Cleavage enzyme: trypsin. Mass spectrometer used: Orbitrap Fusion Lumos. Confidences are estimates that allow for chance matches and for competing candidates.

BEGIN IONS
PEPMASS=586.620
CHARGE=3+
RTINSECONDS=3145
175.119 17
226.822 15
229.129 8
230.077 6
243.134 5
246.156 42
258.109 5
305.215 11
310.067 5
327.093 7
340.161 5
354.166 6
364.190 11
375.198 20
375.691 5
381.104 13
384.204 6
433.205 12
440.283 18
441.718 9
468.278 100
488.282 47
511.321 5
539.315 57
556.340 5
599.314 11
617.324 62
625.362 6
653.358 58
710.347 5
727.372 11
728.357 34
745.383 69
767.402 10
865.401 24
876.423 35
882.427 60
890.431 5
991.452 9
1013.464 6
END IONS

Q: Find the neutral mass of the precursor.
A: 1756.838 Da, calculated as (m/z − 1.00728) × 3.

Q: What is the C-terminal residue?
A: Arginine, i.e. R.

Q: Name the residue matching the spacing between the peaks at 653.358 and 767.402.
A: Gap: 114.044 | Match: asparagine (N) | Residue mass: 114.043

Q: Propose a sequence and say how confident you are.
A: (+304.21)-YANNDMQELEAR
Chance of being right: 0.99

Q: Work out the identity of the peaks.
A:
- 175.119: y1
- 229.129: y2-NH3
- 230.077: int ND
- 243.134: int EL
- 246.156: y2
- 258.109: int QE
- 305.215: tag ion
- 364.190: y6-H2O²⁺
- 375.198: y3
- 440.283: a1
- 468.278: b1
- 488.282: y4
- 511.321: a2
- 539.315: b2
- 599.314: y5-H2O
- 617.324: y5
- 625.362: a3
- 653.358: b3
- 727.372: y6-H2O
- 728.357: y6-NH3
- 745.383: y6
- 767.402: b4
- 865.401: b5-NH3
- 876.423: y7
- 882.427: b5
- 991.452: y8
- 1013.464: b6

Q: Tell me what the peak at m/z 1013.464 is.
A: The ion observed at m/z 1013.464 is b6. It represents the first 6 residues (YANNDM), charge 1+.